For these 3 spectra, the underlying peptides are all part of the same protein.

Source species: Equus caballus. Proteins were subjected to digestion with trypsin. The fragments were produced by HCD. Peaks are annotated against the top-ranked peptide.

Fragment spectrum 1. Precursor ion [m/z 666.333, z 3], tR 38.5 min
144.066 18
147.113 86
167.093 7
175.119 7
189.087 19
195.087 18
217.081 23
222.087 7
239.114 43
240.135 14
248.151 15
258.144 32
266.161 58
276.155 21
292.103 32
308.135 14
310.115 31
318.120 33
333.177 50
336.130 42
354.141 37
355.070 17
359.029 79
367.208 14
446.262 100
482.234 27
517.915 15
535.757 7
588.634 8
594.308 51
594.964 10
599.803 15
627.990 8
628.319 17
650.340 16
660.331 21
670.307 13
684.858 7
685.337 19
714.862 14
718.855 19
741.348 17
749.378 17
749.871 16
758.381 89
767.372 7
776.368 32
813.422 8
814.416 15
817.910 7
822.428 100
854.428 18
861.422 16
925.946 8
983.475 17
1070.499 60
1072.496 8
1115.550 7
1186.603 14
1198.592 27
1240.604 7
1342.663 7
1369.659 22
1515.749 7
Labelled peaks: 147.113 -> y1, 167.093 -> y3(2+), 189.087 -> a2, 217.081 -> b2, 239.114 -> int. TH, 258.144 -> y2-H2O, 266.161 -> int. HK, 276.155 -> y2, 333.177 -> y3, 336.130 -> b3-H2O, 354.141 -> b3, 367.208 -> int. THK, 446.262 -> y4, 482.234 -> b4, 594.308 -> y15(3+), 627.990 -> y16(3+), 628.319 -> y16(3+)+i, 650.340 -> y11(2+), 660.331 -> prec-H2O(3+), 714.862 -> y12(2+), 718.855 -> b12(2+), 749.378 -> y13-H2O(2+), 749.871 -> y13-NH3(2+), 758.381 -> y13(2+), 767.372 -> b13-H2O(2+), 776.368 -> b13(2+), 813.422 -> y14-H2O(2+), 822.428 -> y14(2+), 861.422 -> b15(2+), 925.946 -> b16(2+), 1115.550 -> y9, 1186.603 -> y10, 1515.749 -> y13
Best match: DTHKSEIAHRFNDLGEK
Posterior probability: 0.99

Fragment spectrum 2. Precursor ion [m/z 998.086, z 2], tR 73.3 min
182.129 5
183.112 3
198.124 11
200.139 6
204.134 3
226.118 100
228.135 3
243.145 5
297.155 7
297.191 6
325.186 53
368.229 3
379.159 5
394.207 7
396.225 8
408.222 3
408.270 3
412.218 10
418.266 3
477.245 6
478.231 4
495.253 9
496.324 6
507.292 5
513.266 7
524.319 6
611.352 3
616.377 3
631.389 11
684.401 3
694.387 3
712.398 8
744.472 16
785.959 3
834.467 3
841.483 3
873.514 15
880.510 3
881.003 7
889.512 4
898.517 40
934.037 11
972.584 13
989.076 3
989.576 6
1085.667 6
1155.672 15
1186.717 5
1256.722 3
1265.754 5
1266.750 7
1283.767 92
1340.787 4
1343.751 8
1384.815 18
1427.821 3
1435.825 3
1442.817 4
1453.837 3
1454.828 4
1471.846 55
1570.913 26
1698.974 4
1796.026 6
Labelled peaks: 182.129 -> b2-H2O, 183.112 -> b2-NH3, 198.124 -> int. PQ-CO, 200.139 -> b2, 204.134 -> y2, 226.118 -> int. PQ, 228.135 -> int. QV, 297.155 -> int. APQ, 297.191 -> b3, 325.186 -> int. PQV, 396.225 -> int. APQV, 408.222 -> b4-NH3, 412.218 -> int. PQVS, 418.266 -> y4, 496.324 -> a5, 507.292 -> b5-NH3, 513.266 -> int. PQVST, 524.319 -> b5, 611.352 -> b6, 631.389 -> y6, 684.401 -> y13-NH3(2+), 694.387 -> b7-H2O, 712.398 -> b7, 744.472 -> y7, 785.959 -> y15(2+), 841.483 -> y16-NH3(2+), 873.514 -> y8, 889.512 -> y17-H2O(2+), 898.517 -> y17(2+), 934.037 -> y18(2+), 972.584 -> y9, 989.076 -> prec-H2O(2+), 989.576 -> prec-NH3(2+), 1085.667 -> y10, 1186.717 -> y11, 1265.754 -> y12-H2O, 1266.750 -> y12-NH3, 1283.767 -> y12, 1384.815 -> y13, 1453.837 -> y14-H2O, 1454.828 -> y14-NH3, 1471.846 -> y14, 1570.913 -> y15, 1698.974 -> y16, 1796.026 -> y17
Best match: KAPQVSTPTLVEIGRTLGK
Posterior probability: 0.99

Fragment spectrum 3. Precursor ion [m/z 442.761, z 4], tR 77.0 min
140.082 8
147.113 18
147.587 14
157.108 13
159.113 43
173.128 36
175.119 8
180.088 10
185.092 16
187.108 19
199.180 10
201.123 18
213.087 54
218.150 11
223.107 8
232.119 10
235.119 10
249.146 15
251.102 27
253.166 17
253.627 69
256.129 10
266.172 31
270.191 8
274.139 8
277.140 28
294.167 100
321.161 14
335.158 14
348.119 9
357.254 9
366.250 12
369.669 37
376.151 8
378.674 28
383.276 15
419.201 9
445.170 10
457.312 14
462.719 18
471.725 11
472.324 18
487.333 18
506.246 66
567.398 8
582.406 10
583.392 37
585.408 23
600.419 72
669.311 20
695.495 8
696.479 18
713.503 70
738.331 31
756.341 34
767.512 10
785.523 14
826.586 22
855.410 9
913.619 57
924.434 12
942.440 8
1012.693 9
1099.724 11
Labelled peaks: 147.113 -> y1, 147.587 -> b2(2+), 185.092 -> int. PD-CO, 187.108 -> b3-H2O(2+), 201.123 -> y2-NH3, 213.087 -> int. PD, 218.150 -> y2, 223.107 -> int. YS-CO, 235.119 -> int. HP, 251.102 -> int. YS, 253.627 -> b4(2+), 256.129 -> int. SVS-H2O, 266.172 -> a2, 270.191 -> int. LR, 274.139 -> int. SVS, 277.140 -> b2-NH3, 294.167 -> b2, 335.158 -> b5(2+), 357.254 -> y6(2+), 369.669 -> b6-H2O(2+), 376.151 -> int. PDY, 378.674 -> b6(2+), 383.276 -> int. LLR, 419.201 -> b7-H2O(2+), 457.312 -> y8(2+), 462.719 -> b8-H2O(2+), 471.725 -> b8(2+), 487.333 -> y4, 506.246 -> b4, 583.392 -> y5-NH3, 600.419 -> y5, 669.311 -> b5, 696.479 -> y6-NH3, 713.503 -> y6, 738.331 -> b6-H2O, 756.341 -> b6, 826.586 -> y7, 855.410 -> b7, 913.619 -> y8, 924.434 -> b8-H2O, 942.440 -> b8, 1012.693 -> y9, 1099.724 -> y10
Best match: RHPDYSVSLLLRIAK
Posterior probability: 0.99

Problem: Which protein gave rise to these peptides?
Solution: Albumin (ALB, P35747).

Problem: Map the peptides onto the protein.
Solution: DTHKSEIAHRFNDLGEK (25-41), RHPDYSVSLLLRIAK (360-374), KAPQVSTPTLVEIGRTLGK (437-455).

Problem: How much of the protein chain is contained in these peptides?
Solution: Of the 607 residues in the protein, the peptides cover 51, or 8%.